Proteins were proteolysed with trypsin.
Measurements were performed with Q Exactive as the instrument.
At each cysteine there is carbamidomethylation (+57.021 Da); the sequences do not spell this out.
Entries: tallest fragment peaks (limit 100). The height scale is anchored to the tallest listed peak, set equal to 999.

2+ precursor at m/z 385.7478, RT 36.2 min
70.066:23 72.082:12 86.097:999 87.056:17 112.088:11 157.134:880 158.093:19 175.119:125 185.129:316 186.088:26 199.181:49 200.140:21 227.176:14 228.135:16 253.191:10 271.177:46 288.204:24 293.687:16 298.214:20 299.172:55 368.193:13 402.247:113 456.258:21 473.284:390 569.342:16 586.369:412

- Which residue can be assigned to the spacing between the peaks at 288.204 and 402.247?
  Delta = 114.043; match: asparagine (N) (residue mass 114.043).

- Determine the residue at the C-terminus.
  R (arginine).

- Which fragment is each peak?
  175.119 -> y1, 288.204 -> y2, 402.247 -> y3, 473.284 -> y4, 586.369 -> y5, 293.687 -> y5²⁺, 185.129 -> b2, 298.214 -> b3, 158.093 -> y1-NH3, 271.177 -> y2-NH3, 456.258 -> y4-NH3, 569.342 -> y5-NH3, 157.134 -> a2, 186.088 -> internal-AN, 199.181 -> internal-LL-CO, 200.140 -> internal-NL-CO, 227.176 -> internal-LL, 228.135 -> internal-NL, 299.172 -> internal-LAN, 86.097 -> Imm-L/I, 87.056 -> Imm-N, 112.088 -> Imm-R-NH3

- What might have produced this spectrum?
  #1 ALLANLR, probability 0.99

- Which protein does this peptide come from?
  Methylglutaconyl-CoA hydratase (FUG_LOCUS356046, A0A4E9EBS7, Gibberella zeae), residues 58 to 64.

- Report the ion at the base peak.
  What appears at m/z 86.097 is Imm-L/I, namely the immonium ion of leucine or isoleucine.

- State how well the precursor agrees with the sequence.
  We calculate m/z 385.7478, so the error is 0.0 ppm.